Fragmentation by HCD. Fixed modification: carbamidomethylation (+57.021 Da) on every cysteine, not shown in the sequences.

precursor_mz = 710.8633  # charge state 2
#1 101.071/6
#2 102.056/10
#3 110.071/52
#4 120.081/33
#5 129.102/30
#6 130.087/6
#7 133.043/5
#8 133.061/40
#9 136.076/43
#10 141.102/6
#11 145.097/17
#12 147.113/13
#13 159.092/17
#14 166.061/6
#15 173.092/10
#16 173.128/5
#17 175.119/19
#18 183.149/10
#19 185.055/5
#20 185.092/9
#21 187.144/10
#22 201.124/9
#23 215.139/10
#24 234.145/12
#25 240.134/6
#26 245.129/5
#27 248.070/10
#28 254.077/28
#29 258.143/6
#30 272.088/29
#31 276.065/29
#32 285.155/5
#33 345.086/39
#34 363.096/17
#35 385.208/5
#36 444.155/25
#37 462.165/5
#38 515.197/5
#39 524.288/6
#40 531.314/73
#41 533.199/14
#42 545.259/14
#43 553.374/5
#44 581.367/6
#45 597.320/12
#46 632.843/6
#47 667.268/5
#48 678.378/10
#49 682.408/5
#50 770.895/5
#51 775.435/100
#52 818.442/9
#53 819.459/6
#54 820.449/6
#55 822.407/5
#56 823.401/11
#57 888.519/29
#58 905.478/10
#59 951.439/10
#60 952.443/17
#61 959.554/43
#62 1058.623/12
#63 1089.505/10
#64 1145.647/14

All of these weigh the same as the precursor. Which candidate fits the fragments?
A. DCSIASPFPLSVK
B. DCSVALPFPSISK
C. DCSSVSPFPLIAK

Answer: B
Ion matches (b and y): 5 for A, 13 for B and 5 for C.

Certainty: 0.99
Ions assigned:
mz,ion
120.081,immonium F
129.102,y1-18
130.087,y1-17
133.043,immonium C(cam)
147.113,y1
173.128,int. SI-28
185.092,int. PS
201.124,int. SI
234.145,y2
240.134,int. SVA-18
245.129,int. PF
248.070,a2
258.143,int. SVA
276.065,b2
345.086,b3-18
363.096,b3
385.208,int. PSIS
444.155,b4-18
462.165,b4
515.197,b5-18
531.314,y5
533.199,b5
678.378,y6
775.435,y7
888.519,y8
959.554,y9
1058.623,y10
1145.647,y11